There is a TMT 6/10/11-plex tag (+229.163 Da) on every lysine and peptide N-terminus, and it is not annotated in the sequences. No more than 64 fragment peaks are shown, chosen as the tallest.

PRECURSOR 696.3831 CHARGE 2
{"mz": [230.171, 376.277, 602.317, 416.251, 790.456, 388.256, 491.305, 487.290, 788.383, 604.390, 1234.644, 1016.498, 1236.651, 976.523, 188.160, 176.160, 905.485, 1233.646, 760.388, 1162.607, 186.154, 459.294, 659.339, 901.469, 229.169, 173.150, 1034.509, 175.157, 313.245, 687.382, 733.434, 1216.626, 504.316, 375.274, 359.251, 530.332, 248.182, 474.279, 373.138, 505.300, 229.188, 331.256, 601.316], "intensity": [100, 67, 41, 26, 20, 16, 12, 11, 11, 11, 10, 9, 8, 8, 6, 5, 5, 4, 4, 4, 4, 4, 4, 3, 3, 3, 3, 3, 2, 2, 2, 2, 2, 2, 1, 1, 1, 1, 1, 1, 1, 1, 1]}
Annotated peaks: 230.17 = intact tag | 376.28 = y1 | 602.32 = b3 | 416.25 = b1 | 790.46 = y5 | 388.26 = a1 | 491.31 = y2 | 487.29 = b2 | 788.38 = b5 | 604.39 = y3 | 1016.50 = b7 | 976.52 = y7 | 905.49 = y6 | 760.39 = a5 | 459.29 = a2 | 659.34 = b4 | 901.47 = b6 | 687.38 = precursor-H2O²⁺ | 733.43 = y4 | 359.25 = y1-NH3 | 474.28 = y2-NH3 | 373.14 = internal ADGE
Best match: WADGEIDK (99%)
Modifications: only the fixed ones | Backbone bonds with an ion: 7 of 7 | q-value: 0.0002 | Protein match: ATP synthase subunit b, mitochondrial (ATPsynB, Q94516) | Protein's organism: Drosophila melanogaster | Order not fixed by the main ion series: none

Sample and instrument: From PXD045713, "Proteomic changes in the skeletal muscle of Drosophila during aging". Sample source (organism): Drosophila melanogaster. Recorded for this sample: run type: fraction series; strain: w1118; material: thorax (skeletal muscle), male; mixed conditions: age 1 week and 8 weeks; fraction: 11. Proteolysis was carried out with trypsin. Instrument: Orbitrap Fusion; fragmentation: HCD.